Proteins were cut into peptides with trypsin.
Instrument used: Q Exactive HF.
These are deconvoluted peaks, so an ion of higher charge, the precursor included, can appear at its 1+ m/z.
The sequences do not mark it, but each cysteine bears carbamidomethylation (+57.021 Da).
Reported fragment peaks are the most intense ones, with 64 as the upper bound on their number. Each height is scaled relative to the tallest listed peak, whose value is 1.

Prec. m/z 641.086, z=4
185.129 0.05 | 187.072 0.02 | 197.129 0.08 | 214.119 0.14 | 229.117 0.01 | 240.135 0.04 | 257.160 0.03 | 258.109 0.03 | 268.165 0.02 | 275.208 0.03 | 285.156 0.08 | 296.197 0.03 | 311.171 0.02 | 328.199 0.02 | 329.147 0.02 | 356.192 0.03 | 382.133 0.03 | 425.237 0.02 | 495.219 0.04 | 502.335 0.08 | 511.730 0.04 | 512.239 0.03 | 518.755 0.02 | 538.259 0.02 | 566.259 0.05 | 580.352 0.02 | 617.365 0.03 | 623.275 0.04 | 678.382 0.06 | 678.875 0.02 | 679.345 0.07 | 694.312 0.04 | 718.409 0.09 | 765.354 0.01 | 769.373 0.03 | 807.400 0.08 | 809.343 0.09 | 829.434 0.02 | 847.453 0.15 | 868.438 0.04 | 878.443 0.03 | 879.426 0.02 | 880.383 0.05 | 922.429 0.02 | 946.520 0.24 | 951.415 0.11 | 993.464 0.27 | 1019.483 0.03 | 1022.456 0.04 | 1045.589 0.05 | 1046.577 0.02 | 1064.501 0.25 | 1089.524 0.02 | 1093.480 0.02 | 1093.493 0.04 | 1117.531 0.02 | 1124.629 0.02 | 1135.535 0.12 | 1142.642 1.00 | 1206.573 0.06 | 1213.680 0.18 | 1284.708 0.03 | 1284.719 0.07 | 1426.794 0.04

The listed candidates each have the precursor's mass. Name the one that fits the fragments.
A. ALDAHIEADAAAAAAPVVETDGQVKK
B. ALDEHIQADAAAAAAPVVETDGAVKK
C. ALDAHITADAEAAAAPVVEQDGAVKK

B
Matching b and y ions: 5 for A, 21 for B and 5 for C.

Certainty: 0.99
Annotated peaks:
1142.642  y11
993.464  b9
1064.501  b10
946.520  y9
1213.680  y12
847.453  y8
214.119  internal AAA
1135.535  b11
718.409  y7
807.400  b7
502.335  y5
285.156  internal AAAA
197.129  internal PV
679.345  b6
1284.719  y13
1206.573  b12
678.382  y14(2+)
1045.589  y10
566.259  b5
185.129  b2
1426.794  y15
240.135  internal AAP
495.219  internal LDEH
296.197  internal PVV
878.443  b8
275.208  y2
258.109  internal ADA
382.133  internal DEH
617.365  y6
311.171  internal AAAP
187.072  internal AD
538.259  a5
268.165  internal APV
329.147  internal ADAA
1117.531  b11-H2O
425.237  internal PVVE
1124.629  y11-H2O
229.117  internal LD